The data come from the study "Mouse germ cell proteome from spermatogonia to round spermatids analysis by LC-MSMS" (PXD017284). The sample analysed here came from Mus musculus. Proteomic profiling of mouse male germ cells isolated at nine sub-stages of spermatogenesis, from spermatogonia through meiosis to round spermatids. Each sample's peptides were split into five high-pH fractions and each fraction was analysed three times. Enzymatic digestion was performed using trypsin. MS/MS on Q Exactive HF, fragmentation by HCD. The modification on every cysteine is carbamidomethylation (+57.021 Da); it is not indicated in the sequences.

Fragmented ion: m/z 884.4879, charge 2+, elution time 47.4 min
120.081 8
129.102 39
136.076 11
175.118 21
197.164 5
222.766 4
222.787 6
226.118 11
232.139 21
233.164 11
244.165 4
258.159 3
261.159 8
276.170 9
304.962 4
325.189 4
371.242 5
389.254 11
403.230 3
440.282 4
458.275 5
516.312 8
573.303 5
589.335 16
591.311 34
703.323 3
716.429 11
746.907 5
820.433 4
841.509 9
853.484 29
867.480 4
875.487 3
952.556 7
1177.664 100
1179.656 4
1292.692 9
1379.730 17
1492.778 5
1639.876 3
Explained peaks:
| m/z | ion |
|---|---|
| 175.12 | y1 |
| 403.23 | y3 |
| 516.31 | y4 |
| 716.43 | y6 |
| 853.48 | y7 |
| 952.56 | y8 |
| 1177.66 | y10 |
| 589.34 | y10^2 |
| 1292.69 | y11 |
| 1379.73 | y12 |
| 746.91 | y13^2 |
| 1639.88 | y14 |
| 276.17 | b2 |
| 389.25 | b3 |
| 591.31 | b5 |
| 258.16 | b2-18 |
| 371.24 | b3-18 |
| 458.28 | b4-18 |
| 573.30 | b5-18 |
| 875.49 | p-18^2 |
| 226.12 | int(PQ) |
| 233.16 | int(FL-28) |
| 261.16 | int(FL) |
| 325.19 | int(PQV) |
| 120.08 | imm F |
Proposed sequence: KFLSDPQVHTVLVER (confidence 0.99)
Modified residues: none | Formula: C80H130N22O23 | Precursor error: -3.8 ppm | Backbone bonds with an ion: 11 of 14